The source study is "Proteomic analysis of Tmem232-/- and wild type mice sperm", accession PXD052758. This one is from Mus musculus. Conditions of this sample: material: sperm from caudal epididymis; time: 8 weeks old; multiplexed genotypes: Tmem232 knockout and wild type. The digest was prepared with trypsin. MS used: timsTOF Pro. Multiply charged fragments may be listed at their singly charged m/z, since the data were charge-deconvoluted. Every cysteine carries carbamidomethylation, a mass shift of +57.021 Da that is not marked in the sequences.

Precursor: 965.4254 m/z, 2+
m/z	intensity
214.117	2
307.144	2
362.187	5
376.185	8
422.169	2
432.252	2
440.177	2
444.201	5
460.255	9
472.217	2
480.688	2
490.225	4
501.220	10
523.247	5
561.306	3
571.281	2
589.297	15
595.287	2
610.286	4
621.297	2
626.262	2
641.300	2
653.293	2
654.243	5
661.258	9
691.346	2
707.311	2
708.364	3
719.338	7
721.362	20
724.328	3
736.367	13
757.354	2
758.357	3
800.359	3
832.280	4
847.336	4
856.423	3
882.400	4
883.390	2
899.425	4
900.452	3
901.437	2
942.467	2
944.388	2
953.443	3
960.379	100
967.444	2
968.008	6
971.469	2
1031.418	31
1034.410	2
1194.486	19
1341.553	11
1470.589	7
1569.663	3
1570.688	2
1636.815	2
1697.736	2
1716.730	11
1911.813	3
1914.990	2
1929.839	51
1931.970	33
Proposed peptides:
1. NVFVEFYAP(ox)WCGHCK | high, 85%
Formula: C89H120N22O23S2 | Cleavages seen: 12 of 14 | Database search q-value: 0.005
What each peak is:
214.117	2	b2
307.144	2	y2
362.187	5	none
376.185	8	int FVE
422.169	2	none
432.252	2	none
440.177	2	none
444.201	5	y3
460.255	9	b4
472.217	2	none
480.688	2	y7^2
490.225	4	none
501.220	10	y4
523.247	5	none
561.306	3	a5
571.281	2	b5-H2O
589.297	15	b5
595.287	2	none
610.286	4	none
621.297	2	none
626.262	2	none
641.300	2	none
653.293	2	none
654.243	5	int P(ox)WCGH
661.258	9	y5
691.346	2	none
707.311	2	none
708.364	3	none
719.338	7	b6-NH3
721.362	20	none
724.328	3	none
736.367	13	b6
757.354	2	none
758.357	3	none
800.359	3	none
832.280	4	none
847.336	4	y6
856.423	3	none
882.400	4	b7-NH3
883.390	2	none
899.425	4	b7
900.452	3	none
901.437	2	none
942.467	2	none
944.388	2	none
953.443	3	b8-NH3
960.379	100	y7
967.444	2	none
968.008	6	none
971.469	2	none
1031.418	31	y8
1034.410	2	none
1194.486	19	y9
1341.553	11	y10
1470.589	7	y11
1569.663	3	y12
1570.688	2	none
1636.815	2	none
1697.736	2	none
1716.730	11	y13
1911.813	3	none
1914.990	2	none
1929.839	51	p
1931.970	33	none